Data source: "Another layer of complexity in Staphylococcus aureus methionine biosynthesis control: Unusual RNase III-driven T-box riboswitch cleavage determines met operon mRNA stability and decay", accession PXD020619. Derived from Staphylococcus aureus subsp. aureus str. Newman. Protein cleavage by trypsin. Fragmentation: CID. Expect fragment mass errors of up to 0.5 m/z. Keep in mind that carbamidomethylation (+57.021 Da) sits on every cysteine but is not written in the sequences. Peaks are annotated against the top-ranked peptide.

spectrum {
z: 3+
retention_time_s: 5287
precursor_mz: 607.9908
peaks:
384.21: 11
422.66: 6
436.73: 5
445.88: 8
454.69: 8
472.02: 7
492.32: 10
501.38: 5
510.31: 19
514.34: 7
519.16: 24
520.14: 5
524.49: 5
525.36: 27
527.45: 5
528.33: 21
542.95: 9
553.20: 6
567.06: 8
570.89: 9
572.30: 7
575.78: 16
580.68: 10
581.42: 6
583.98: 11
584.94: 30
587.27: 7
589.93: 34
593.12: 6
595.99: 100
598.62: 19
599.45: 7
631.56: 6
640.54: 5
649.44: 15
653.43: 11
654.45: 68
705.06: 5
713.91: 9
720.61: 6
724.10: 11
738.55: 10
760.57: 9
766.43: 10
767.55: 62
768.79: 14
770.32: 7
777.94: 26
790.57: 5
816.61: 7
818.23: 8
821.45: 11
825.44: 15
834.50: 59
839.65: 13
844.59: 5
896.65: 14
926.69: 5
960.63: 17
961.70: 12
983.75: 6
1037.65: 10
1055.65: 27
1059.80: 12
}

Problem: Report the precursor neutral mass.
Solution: The expression (m/z − 1.00728) × 3 evaluates to 1820.951 Da.

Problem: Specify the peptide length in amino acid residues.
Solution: Its length is 15 residues.

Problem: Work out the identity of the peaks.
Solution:
y8 2+: 492.32
b4: 524.49
y4: 525.36
b9 2+: 528.33
y9 2+: 542.95
b11 2+: 649.44
y5: 654.45
b12 2+: 713.91
b6: 738.55
y6: 767.55
b13 2+: 777.94
y13 2+: 790.57
b14 2+: 834.50
b7: 839.65
y7: 896.65
b8: 926.69
y8: 983.75
b9-H2O: 1037.65
b9: 1055.65

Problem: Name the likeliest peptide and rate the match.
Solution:
1. EIR(+10)DLTTSEIEEQIK(+8)	99%

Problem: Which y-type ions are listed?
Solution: y4, y5, y6, y7, y8, y9 and y13.